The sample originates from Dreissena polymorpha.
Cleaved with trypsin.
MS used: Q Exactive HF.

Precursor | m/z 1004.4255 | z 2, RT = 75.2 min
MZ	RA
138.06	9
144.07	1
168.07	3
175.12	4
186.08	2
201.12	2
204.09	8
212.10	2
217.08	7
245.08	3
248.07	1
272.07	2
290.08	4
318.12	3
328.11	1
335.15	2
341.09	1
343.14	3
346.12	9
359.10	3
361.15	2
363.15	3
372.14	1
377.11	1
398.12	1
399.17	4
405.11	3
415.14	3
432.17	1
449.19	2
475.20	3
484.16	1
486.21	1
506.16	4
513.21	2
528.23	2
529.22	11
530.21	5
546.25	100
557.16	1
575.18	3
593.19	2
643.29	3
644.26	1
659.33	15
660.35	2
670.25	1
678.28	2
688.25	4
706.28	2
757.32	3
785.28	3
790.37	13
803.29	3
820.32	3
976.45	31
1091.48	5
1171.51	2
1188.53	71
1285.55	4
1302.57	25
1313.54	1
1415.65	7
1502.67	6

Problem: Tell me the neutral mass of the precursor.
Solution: 2006.836 Da [(m/z − 1.00728) × 2].

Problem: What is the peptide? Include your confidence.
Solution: TDEC[Carbamidomethyl]SLNPDWMIPNC[Carbamidomethyl]R 99%

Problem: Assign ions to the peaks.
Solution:
546.25	y4
1188.53	y9
976.45	y7
1302.57	y10
659.33	y5
790.37	y6
529.22	y4-NH3
346.12	b3
217.08	b2
1415.65	y11
1091.48	y8
175.12	y1
399.17	int. PDW
290.08	int. EC[Carbamidomethyl]
1285.55	y10-NH3
506.16	b4
803.29	b7-NH3
475.20	int. C[Carbamidomethyl]SLN
245.08	int. DE
405.11	int. DEC[Carbamidomethyl]
359.10	int. EC[Carbamidomethyl]S-H2O
643.29	int. PDWMI
575.18	b5-H2O
343.14	int. C[Carbamidomethyl]SL-H2O
318.12	int. WM
1171.51	y9-NH3
201.12	int. SL
449.19	y3
706.28	b6
335.15	y2
272.07	int. EC[Carbamidomethyl]-H2O
361.15	int. C[Carbamidomethyl]SL
212.10	int. NP
593.19	b5
328.11	b3-H2O
372.14	int. PNC[Carbamidomethyl]
248.07	int. C[Carbamidomethyl]S
432.17	y3-NH3
377.11	int. EC[Carbamidomethyl]S